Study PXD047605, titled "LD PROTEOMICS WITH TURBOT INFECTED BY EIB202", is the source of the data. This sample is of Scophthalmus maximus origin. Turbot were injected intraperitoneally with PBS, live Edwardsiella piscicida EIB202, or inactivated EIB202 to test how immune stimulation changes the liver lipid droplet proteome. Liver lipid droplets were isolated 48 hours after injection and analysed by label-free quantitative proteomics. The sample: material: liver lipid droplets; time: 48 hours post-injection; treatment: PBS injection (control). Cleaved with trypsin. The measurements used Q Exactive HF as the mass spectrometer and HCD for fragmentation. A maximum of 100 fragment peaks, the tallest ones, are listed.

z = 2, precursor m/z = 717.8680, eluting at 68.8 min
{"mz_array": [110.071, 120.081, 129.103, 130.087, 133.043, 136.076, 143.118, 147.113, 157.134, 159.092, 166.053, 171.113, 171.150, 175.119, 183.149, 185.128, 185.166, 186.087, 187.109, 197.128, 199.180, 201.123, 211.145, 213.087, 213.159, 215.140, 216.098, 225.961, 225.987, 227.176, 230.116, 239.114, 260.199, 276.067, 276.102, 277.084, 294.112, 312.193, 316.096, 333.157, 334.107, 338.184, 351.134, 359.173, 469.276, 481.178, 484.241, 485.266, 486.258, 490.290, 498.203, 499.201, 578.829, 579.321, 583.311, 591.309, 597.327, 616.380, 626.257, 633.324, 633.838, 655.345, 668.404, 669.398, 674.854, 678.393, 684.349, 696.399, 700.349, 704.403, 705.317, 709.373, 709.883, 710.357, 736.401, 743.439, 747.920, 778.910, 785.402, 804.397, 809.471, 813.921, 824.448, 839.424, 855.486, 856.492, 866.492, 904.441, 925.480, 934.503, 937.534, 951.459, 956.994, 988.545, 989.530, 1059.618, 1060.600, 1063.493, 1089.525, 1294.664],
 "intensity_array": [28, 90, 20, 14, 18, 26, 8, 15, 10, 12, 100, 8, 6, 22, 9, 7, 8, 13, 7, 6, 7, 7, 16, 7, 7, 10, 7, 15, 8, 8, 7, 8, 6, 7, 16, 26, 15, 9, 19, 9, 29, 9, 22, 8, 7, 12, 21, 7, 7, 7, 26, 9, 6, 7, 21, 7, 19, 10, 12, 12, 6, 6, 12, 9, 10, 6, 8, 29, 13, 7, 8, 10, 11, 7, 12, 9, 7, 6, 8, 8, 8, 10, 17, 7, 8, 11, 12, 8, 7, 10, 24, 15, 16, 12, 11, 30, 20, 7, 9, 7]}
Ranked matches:
#1 LPITGDVIGAFGQM[Oxidation] (prob. 0.99)
Modified residues: oxidation on M14
Theoretical neutral mass: 1433.7225 Da
Mass error: -0.7 ppm
Share of listed intensity explained: 41%
Backbone bonds with an ion: 9 of 13
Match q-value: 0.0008
Observed mass: 1433.721 Da
Termini: one end was not made by the enzyme
Residues whose order the peaks leave open: L1-P2, I3-D6
Matched peaks: 166.05 [y1], 120.08 [imm(F)], 334.11 [y3-NH3], 696.40 [b7], 277.08 [y2-NH3], 498.20 [y4], 937.53 [b10], 351.13 [y3], 484.24 [int. PITGD], 583.31 [int. PITGDV], 597.33 [b6], 276.10 [y2-H2O], 211.15 [b2], 294.11 [y2], 481.18 [y4-NH3], 626.26 [y6], 866.49 [b9], 333.16 [int. FGQ], 183.15 [a2], 312.19 [int. PIT], 809.47 [b8], 579.32 [b6-H2O], 230.12 [y2-CH4SO], 678.39 [b7-H2O]